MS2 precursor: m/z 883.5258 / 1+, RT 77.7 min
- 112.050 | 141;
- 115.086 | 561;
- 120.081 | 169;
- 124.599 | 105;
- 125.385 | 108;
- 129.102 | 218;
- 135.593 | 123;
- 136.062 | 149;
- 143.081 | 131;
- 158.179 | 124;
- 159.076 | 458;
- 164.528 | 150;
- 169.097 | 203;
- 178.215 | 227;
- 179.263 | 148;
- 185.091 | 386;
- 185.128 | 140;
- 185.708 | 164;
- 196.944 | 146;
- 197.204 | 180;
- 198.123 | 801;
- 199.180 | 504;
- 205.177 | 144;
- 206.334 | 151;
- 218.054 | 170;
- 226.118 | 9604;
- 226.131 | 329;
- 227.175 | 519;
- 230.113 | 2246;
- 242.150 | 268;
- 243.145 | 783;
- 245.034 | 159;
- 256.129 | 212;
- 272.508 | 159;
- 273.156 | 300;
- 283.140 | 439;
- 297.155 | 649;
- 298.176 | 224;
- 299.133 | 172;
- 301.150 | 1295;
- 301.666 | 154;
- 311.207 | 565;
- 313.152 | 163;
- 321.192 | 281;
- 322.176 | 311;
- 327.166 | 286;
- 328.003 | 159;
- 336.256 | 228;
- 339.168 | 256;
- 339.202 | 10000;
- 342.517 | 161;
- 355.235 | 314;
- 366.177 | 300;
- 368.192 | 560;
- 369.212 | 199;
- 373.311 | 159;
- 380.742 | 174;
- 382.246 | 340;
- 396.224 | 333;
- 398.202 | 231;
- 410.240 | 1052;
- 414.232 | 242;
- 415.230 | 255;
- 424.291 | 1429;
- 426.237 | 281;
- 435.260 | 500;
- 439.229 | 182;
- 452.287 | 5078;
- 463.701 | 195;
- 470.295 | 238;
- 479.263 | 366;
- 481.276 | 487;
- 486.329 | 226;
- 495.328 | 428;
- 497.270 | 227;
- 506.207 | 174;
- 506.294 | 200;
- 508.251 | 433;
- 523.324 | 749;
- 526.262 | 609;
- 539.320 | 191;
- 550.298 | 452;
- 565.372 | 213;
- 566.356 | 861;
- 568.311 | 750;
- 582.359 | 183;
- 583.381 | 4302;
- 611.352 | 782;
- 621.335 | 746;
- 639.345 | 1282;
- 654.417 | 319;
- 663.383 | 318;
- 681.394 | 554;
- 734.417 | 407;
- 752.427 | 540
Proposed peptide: SAAAPQLLI, probability 0.99
Share of listed intensity explained: 53%
Bond coverage: 7 of 8
Source protein: Bone marrow stromal antigen 2 (BST2, Q10589)
Location: 162-170
Peaks accounted for: 486.329 is y(4); 583.381 is y(5); 654.417 is y(6); 159.076 is b(2); 230.113 is b(3); 301.150 is b(4); 398.202 is b(5); 526.262 is b(6); 639.345 is b(7); 752.427 is b(8); 227.175 is y(2)-H2O; 566.356 is y(5)-NH3; 283.140 is b(4)-H2O; 508.251 is b(6)-H2O; 621.335 is b(7)-H2O; 734.417 is b(8)-H2O; 273.156 is a(4); 611.352 is a(7); 297.155 is APQ internal; 339.202 is PQL internal; 355.235 is QLL internal; 368.192 is AAPQ internal; 410.240 is APQL internal; 452.287 is PQLL internal

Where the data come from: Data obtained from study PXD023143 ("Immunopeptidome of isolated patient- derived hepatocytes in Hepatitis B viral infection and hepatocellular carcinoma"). The sample is from Homo sapiens. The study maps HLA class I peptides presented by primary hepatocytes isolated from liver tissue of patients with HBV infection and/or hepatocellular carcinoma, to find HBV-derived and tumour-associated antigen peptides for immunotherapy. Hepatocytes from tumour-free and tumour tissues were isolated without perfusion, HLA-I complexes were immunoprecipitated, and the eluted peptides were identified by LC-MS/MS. Sample details: extract: HLA-I bound peptides (immunoprecipitation). Which protease was used? None; the peptides were measured undigested. Spectra from Orbitrap Fusion Lumos, fragmentation method HCD.